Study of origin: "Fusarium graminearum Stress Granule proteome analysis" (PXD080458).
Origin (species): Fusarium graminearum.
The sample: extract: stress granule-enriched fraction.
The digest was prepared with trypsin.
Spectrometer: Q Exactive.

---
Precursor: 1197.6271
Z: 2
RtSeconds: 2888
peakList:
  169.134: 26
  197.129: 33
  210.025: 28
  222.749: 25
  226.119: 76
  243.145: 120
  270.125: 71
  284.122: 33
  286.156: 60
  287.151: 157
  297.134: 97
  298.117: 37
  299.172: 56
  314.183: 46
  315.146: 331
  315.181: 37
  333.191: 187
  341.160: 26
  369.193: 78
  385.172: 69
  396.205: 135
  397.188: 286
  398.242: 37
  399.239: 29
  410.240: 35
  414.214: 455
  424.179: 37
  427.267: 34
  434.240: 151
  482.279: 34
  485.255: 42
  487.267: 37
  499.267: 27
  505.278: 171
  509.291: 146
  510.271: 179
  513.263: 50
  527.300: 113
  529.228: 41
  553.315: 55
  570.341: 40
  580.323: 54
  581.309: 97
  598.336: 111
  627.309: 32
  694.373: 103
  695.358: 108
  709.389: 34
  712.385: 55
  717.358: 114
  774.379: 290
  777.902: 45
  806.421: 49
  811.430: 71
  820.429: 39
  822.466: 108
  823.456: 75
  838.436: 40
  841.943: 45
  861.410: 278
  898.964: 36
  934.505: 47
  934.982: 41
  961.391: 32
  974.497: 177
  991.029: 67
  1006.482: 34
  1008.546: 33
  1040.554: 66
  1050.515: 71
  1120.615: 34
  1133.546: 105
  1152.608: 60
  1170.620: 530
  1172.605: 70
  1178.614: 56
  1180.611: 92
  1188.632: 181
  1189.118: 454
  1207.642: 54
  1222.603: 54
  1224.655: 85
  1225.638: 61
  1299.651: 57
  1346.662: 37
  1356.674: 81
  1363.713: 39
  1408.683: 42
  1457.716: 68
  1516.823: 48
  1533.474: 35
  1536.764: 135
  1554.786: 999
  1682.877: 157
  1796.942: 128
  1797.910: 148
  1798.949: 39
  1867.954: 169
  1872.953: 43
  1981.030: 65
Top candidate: QWVLANKPTGEPVLSGPDATWK (confident, 99%)
Mods: none
Elemental formula: C110H168N28O32
Calculated mass: 2393.2379 Da
Bond coverage: 17 of 21
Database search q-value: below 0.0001
Species: Gibberella zeae
Stretches of unproven order: Q1-W2, P12-V13, P17-D18, W21-K22
Labelled peaks: {"169.134": "internal PV-CO", "197.129": "internal PV", "243.145": "internal NK", "286.156": "internal WV", "287.151": "a2", "297.134": "b2-H2O", "298.117": "b2-NH3", "299.172": "internal LAN", "314.183": "internal ANK", "315.146": "b2", "315.181": "y2-H2O", "333.191": "y2", "385.172": "internal PTGE", "396.205": "b3-H2O", "397.188": "b3-NH3", "398.242": "internal VLAN", "399.239": "internal WVL", "414.214": "b3", "427.267": "internal LANK", "434.240": "y3", "487.267": "y4-H2O", "505.278": "y4", "509.291": "b4-H2O", "510.271": "b4-NH3", "527.300": "b4", "570.341": "a5", "580.323": "b5-H2O", "581.309": "b5-NH3", "598.336": "b5", "694.373": "b6-H2O", "695.358": "b6-NH3", "712.385": "b6", "717.358": "y6", "774.379": "y7", "777.902": "y15++", "822.466": "b7-H2O", "823.456": "b7-NH3", "841.943": "y16++", "861.410": "y8", "898.964": "y17++", "974.497": "y9", "991.029": "y19++", "1040.554": "y20++", "1152.608": "y11-H2O", "1170.620": "y11", "1188.632": "precursor-H2O++", "1189.118": "precursor-NH3++", "1224.655": "b11", "1299.651": "y12", "1356.674": "y13", "1457.716": "y14", "1516.823": "b14-NH3", "1536.764": "y15-H2O", "1554.786": "y15", "1682.877": "y16", "1796.942": "y17", "1867.954": "y18", "1872.953": "b18-NH3", "1981.030": "y19"}